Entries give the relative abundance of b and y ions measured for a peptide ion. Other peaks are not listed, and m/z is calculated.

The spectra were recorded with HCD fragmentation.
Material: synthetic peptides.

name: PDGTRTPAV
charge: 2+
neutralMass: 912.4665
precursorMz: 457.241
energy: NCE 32
mz: [118.086, 213.087, 270.108, 286.176, 314.656, 363.182, 387.224, 398.701, 527.257, 543.325, 628.305, 644.373, 701.394, 796.395, 816.421]
I: [80, 170, 30, 90, 60, 40, 20, 110, 30, 40, 80, 50, 810, 120, 1000]
ion: ["y_1", "b_2", "b_3", "y_3", "b_6^2+", "b_7^2+", "y_4", "b_8^2+", "b_5", "y_5", "b_6", "y_6", "y_7", "b_8", "y_8"]

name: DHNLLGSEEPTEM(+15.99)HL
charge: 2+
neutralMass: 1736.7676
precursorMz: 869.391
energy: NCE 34
mz: [253.093, 269.161, 367.136, 416.196, 480.220, 545.239, 593.304, 650.326, 737.358, 743.339, 866.400, 872.382, 995.443, 1001.424, 1088.456, 1145.478, 1258.562]
I: [1000, 300, 860, 100, 480, 20, 130, 40, 20, 190, 20, 20, 80, 10, 20, 90, 40]
ion: ["b_2", "y_2", "b_3", "y_3", "b_4", "y_4", "b_5", "b_6", "b_7", "y_6", "b_8", "y_7", "b_9", "y_8", "y_9", "y_10", "y_11"]

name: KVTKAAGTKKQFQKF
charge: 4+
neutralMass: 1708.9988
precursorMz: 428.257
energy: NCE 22
mz: [166.086, 394.893, 418.572, 457.313, 494.952, 515.647, 527.975, 556.317, 591.835, 627.354]
I: [300, 200, 500, 200, 500, 500, 1000, 400, 400, 200]
ion: ["y_1", "y_10^3+", "y_11^3+", "b_4", "y_13^3+", "b_14^3+", "y_14^3+", "y_9^2+", "y_10^2+", "y_11^2+"]